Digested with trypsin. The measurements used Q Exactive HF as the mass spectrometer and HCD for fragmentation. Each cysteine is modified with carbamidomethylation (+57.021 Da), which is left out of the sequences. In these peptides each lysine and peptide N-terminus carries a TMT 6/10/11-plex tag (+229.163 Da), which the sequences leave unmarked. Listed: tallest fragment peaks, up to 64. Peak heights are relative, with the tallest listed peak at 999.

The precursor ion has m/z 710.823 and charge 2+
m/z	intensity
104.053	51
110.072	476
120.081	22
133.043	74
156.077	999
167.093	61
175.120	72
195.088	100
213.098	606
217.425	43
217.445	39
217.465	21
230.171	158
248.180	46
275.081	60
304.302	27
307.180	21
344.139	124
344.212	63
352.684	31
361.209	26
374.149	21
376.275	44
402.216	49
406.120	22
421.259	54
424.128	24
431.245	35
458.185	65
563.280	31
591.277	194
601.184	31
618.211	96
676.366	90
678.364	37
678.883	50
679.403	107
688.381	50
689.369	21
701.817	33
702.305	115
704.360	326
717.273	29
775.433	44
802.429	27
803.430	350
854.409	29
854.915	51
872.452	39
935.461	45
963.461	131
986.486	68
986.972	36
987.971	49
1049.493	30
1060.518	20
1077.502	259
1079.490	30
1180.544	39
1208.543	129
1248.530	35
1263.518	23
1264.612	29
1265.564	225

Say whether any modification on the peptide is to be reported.
No reportable modification.

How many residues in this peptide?
Peptide length = 10 residues.

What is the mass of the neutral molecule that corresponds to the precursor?
The m/z less the proton mass (1.00728), all multiplied by 2, is 1419.631 Da.

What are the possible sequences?
* NSCIVCNMGH: 0.99

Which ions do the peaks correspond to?
156.077 y1 | 213.098 y2 | 344.139 y3 | 458.185 y4 | 618.211 y5 | 344.212 b1 | 431.245 b2 | 591.277 b3 | 704.360 b4 | 803.430 b5 | 963.461 b6 | 1077.502 b7 | 1208.543 b8 | 1265.564 b9 | 195.088 y2-18 | 601.184 y5-17 | 1248.530 b9-17 | 563.280 a3 | 676.366 a4 | 775.433 a5 | 935.461 a6 | 1180.544 a8 | 701.817 prec-18(2+) | 702.305 prec-17(2+) | 275.081 internal CN | 374.149 internal VCN | 406.120 internal CNM | 104.053 immonium M | 110.072 immonium H | 133.043 immonium C(cam) | 230.171 whole tag

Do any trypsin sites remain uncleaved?
The peptide contains none.